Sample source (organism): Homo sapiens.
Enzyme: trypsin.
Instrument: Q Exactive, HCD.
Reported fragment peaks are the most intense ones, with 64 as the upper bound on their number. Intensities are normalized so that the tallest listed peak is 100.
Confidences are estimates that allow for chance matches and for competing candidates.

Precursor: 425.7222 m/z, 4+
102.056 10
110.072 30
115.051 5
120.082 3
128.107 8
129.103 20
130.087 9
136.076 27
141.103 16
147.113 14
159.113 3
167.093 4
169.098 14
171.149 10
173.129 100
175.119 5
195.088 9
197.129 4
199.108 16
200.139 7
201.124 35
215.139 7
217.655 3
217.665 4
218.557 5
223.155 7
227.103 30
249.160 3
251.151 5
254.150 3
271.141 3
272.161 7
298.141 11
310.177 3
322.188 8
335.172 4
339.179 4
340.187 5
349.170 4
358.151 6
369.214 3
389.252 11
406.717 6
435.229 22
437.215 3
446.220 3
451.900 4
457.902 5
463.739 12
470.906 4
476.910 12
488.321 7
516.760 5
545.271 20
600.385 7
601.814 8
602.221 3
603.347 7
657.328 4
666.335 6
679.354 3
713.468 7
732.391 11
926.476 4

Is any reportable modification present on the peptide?
Yes, namely a diglycine remnant of ubiquitin on K13.

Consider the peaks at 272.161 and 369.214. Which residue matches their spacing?
The gap amounts to 97.053; the matching residue is proline (P) at residue mass 97.053.

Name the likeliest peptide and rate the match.
SIAPEIYGHEDVK[GG]K
Conf.: confident, 99%
Not ruled out: nothing close

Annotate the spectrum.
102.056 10 E immonium
110.072 30 H immonium
115.051 5 unknown
120.082 3 unknown
128.107 8 unknown
129.103 20 y1-H2O
130.087 9 y1-NH3
136.076 27 Y immonium
141.103 16 internal-AP-CO
147.113 14 y1
159.113 3 unknown
167.093 4 internal-GH-CO
169.098 14 internal-AP
171.149 10 unknown
173.129 100 a2
175.119 5 unknown
195.088 9 internal-GH
197.129 4 unknown
199.108 16 internal-PE-CO
200.139 7 unknown
201.124 35 b2
215.139 7 unknown
217.655 3 unknown
217.665 4 unknown
218.557 5 unknown
223.155 7 unknown
227.103 30 internal-PE
249.160 3 unknown
251.151 5 unknown
254.150 3 b3-H2O
271.141 3 unknown
272.161 7 b3
298.141 11 internal-APE
310.177 3 unknown
322.188 8 unknown
335.172 4 unknown
339.179 4 unknown
340.187 5 internal-PEI
349.170 4 unknown
358.151 6 internal-YGH
369.214 3 b4
389.252 11 y2
406.717 6 unknown
435.229 22 y6 2+
437.215 3 unknown
446.220 3 unknown
451.900 4 unknown
457.902 5 unknown
463.739 12 y7 2+
470.906 4 unknown
476.910 12 y11 3+
488.321 7 y3
516.760 5 unknown
545.271 20 y8 2+
600.385 7 unknown
601.814 8 y9 2+
602.221 3 unknown
603.347 7 y4
657.328 4 y10-H2O 2+
666.335 6 y10 2+
679.354 3 unknown
713.468 7 unknown
732.391 11 y5
926.476 4 y7

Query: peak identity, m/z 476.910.
The ion y11 3+ accounts for m/z 476.910: the last 11 residues (PEIYGHEDVKK), charge 3+.

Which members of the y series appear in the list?
y1, y2, y3, y4, y5, y6, y7, y8, y9, y10 and y11.

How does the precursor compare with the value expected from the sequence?
Using the theoretical m/z of 425.7217, one obtains an error of +1.2 ppm.